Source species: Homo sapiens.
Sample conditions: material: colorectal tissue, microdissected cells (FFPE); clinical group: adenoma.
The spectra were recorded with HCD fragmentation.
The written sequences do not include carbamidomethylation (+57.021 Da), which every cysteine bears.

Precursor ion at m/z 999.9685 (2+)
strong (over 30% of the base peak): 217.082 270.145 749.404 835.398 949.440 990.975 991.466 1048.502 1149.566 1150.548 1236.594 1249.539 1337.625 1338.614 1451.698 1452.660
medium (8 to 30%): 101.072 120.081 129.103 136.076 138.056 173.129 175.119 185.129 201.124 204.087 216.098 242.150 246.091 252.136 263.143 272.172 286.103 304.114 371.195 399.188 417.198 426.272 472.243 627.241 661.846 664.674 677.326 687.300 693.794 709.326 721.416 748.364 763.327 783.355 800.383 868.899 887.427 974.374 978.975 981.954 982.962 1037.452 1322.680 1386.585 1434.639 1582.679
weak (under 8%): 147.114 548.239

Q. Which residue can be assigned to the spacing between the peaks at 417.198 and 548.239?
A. Peak-to-peak difference 131.041; matches methionine (M), residue mass 131.040.

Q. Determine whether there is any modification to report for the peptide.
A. Modifications to report: none.

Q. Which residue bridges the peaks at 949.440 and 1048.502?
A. A difference of 99.062 is observed; it matches valine (V), residue mass 99.068.

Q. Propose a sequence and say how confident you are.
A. LSSEMNTSTVNSAREELM, almost certain, 99%

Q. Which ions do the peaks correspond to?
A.
173.129: a2
201.124: b2
216.098: int(NT)
217.082: int(SE)
246.091: int(MN)
263.143: y2
270.145: b3-H2O
286.103: int(SSE-H2O)
304.114: int(SSE)
399.188: b4-H2O
417.198: b4
548.239: b5
677.326: y5
748.364: y6
763.327: b7
783.355: y14-NH3^2
835.398: y7
868.899: b16^2
949.440: y8
1048.502: y9
1149.566: y10
1236.594: y11
1337.625: y12
1434.639: y13-NH3
1451.698: y13

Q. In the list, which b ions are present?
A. b2, b4, b5, b7 and b16.

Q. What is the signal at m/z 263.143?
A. The peak at m/z 263.143 comes from y2, that is, the last 2 residues (LM), charge 1+.

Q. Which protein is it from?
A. Lamin-B1 (LMNB1, P20700), residues 277 to 294.